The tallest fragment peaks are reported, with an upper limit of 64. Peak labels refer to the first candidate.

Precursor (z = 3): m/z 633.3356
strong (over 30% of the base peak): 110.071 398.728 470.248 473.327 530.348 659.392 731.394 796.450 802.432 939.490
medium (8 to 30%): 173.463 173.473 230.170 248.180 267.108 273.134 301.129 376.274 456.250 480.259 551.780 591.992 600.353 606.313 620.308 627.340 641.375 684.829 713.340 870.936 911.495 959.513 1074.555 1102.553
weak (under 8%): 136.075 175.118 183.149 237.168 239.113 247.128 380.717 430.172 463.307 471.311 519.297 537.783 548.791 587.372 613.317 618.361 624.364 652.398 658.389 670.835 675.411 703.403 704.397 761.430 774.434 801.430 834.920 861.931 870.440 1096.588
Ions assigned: 376.274 y1+ +K[TMT6plex], 473.327 y2+ +P, 237.168 y2++, 530.348 y3+ +G, 659.392 y4+ +E, 796.450 y5+ +H, 398.728 y5++, 959.513 y6+ +Y, 480.259 y6++, 548.791 y7++ +H, 471.311 b3+ +[TMT6plex]-AGL, 600.353 b4+ +E, 731.394 b5+ +M, 802.432 b6+ +A, 939.490 b7+ +H, 470.248 b7++, 1102.553 b8+ +Y, 551.780 b8++, 620.308 b9++ +H, 684.829 b10++ +E, 713.340 b11++ +G, 641.375 y4-H2O+, 703.403 a5+, 774.434 a6+, 911.495 a7+, 1074.555 a8+, 239.113 int(HE-CO), 267.108 int(HE), 273.134 int(HY-CO), 301.129 int(HY), 430.172 int(YHE), 110.071 imm H, 136.075 imm Y, 230.170 tag ion
Top candidate: [TMT6plex]-AGLEMAHYHEGPK[TMT6plex]
Assignment confidence: confident
Theoretical neutral mass: 1896.9922 Da | Backbone bonds with an ion: 10 of 12 | From protein: Glucosamine 6-phosphate N-acetyltransferase (CTHT_0011460, G0S0W3) | Location: 161-173 | Protein's organism: Chaetomium thermophilum | Measured neutral mass: 1896.985 Da | Order taken from the database: A1-L3

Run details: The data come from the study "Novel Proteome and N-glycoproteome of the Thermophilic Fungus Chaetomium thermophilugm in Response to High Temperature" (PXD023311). Species: Thermochaetoides thermophila. Experimental condition: strain: CGMCC 3.17990; material: mycelium; medium: CCM medium; time: 3 days growth; temperature: 30, 50 and 55 °C mixed in one TMT set; fraction: 10. Enzymatic digestion was performed using trypsin. Precursors were fragmented using HCD; instrument: Q Exactive Plus.